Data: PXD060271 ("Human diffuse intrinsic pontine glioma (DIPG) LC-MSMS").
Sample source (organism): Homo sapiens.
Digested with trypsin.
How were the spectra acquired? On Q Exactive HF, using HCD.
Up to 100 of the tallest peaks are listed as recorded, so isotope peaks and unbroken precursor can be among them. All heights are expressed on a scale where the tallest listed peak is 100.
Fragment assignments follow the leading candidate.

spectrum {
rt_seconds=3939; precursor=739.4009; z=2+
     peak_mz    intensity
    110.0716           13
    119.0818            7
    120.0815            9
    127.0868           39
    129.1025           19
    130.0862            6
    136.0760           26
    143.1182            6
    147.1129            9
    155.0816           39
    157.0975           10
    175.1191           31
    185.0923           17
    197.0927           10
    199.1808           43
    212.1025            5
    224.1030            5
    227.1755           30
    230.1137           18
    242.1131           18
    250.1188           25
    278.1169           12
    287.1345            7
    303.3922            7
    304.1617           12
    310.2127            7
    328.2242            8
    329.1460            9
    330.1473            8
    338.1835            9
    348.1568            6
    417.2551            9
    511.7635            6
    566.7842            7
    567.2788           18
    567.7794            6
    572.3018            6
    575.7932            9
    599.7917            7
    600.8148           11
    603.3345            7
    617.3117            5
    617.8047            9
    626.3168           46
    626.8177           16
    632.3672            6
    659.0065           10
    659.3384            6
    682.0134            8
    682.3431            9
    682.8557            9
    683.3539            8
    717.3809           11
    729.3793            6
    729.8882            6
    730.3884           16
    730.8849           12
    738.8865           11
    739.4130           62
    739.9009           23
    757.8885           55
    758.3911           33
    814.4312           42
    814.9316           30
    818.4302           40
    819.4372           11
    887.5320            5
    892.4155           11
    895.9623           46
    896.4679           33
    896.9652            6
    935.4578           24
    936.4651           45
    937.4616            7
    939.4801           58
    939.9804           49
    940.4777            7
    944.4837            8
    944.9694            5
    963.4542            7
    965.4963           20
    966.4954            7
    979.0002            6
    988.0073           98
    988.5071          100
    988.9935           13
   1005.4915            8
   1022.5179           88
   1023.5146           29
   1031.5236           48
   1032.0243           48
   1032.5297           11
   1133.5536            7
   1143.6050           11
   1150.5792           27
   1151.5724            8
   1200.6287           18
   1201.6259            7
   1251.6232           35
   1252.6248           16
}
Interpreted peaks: 175.1191: y1; 417.2551: y3; 603.3345: y4; 717.3809: y5; 818.4302: y6; 965.4963: y7; 1022.5179: y8; 511.7635: y8 2+; 1150.5792: y9; 575.7932: y9 2+; 1251.6232: y10; 626.3168: y10 2+; 682.8557: y11 2+; 227.1755: b2; 328.2242: b3; 1005.4915: y8-NH3; 1133.5536: y9-NH3; 566.7842: y9-H2O 2+; 567.2788: y9-NH3 2+; 617.3117: y10-H2O 2+; 617.8047: y10-NH3 2+; 310.2127: b3-H2O; 199.1808: a2; 730.3884: parent-H2O 2+; 287.1345: int(TQG); 120.0815: immonium F; 567.7794: y9-NH3 2+ isotope; 626.8177: y10 2+ isotope; 683.3539: y11 2+ isotope; 730.8849: parent-H2O 2+ isotope; 819.4372: y6 isotope; 966.4954: y7 isotope; 1023.5146: y8 isotope; 1151.5724: y9 isotope; 1252.6248: y10 isotope
Best match: LLTQGFTNWNKR, probability 99%
Mods: none
Elemental formula: C67H104N20O18
Calculated mass: 1476.7837 Da
Bonds covered: 10 of 11
Protein: SWI/SNF-related matrix-associated actin-dependent regulator of chromatin subfamily A member 5 (SMARCA5, O60264)
Organism: Homo sapiens
Residues whose order the peaks leave open: N10-K11